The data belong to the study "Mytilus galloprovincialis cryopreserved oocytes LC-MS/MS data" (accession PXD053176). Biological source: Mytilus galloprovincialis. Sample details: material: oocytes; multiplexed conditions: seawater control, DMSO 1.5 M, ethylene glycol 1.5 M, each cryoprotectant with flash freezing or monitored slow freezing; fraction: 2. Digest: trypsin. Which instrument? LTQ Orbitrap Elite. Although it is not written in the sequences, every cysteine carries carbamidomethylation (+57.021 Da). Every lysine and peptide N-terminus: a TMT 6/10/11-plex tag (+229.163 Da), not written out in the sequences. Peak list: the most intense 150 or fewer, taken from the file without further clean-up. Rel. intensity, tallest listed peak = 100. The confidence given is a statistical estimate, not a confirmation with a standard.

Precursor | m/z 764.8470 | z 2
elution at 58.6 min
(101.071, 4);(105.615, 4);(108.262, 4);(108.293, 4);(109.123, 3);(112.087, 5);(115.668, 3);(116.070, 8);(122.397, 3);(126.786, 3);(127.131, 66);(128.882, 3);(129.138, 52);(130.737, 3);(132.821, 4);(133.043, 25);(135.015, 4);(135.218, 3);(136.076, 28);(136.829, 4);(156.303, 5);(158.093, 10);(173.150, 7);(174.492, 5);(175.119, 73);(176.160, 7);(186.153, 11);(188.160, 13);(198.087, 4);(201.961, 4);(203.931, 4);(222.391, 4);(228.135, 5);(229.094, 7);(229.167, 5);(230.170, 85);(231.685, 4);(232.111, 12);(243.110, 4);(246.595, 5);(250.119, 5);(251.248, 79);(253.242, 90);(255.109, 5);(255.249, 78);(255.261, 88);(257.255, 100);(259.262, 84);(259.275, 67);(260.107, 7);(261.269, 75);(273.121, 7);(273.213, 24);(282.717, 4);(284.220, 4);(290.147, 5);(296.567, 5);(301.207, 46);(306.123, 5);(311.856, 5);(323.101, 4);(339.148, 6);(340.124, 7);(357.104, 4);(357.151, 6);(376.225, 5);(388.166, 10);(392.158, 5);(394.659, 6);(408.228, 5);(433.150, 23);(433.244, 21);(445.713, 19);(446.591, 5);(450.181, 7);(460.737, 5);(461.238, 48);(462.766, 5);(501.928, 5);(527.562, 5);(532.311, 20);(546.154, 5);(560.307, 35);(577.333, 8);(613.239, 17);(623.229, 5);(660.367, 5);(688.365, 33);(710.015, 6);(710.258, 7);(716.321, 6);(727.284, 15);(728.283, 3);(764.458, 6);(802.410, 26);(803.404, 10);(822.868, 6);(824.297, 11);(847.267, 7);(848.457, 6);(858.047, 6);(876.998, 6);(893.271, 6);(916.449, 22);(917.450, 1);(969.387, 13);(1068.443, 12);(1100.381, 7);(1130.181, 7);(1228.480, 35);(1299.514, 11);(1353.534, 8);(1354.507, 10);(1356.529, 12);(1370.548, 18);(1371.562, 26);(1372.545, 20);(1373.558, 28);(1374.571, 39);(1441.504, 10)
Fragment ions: 175.119 (y1 +R); 290.147 (y2 +D); 450.181 (y3 +C); 613.239 (y4 +Y); 727.284 (y5 +N); 969.387 (y7 +QN); 1068.443 (y8 +V); 1228.480 (y9 +C); 301.207 (b1 +A); 461.238 (b2 +C); 560.307 (b3 +V); 688.365 (b4 +Q); 802.410 (b5 +N); 916.449 (b6 +N); 158.093 (y1-NH3); 273.121 (y2-NH3); 433.150 (y3-NH3); 710.258 (y5-NH3); 824.297 (y6-NH3); 273.213 (a1); 433.244 (a2); 532.311 (a3); 660.367 (a4); 357.151 (QNN internal); 388.166 (CVQ internal); 392.158 (NNY internal); 101.071 (immonium Q); 112.087 (immonium R-NH3); 133.043 (immonium C(cam)); 136.076 (immonium Y); 230.170 (intact tag); 127.131 (tag reporter); 129.138 (tag reporter); 728.283 (y5 isotope); 917.450 (b6 isotope)
Rank 1: ACVQNNYCDR (confidence 0.99)
Mods: only the fixed ones
Error: +2.2 ppm
Cleavages seen: 9 of 9
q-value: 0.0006
Protein match: TNFR-Cys domain-containing protein (MGAL_10B039164, A0A8B6DDN9)
Species: Mytilus galloprovincialis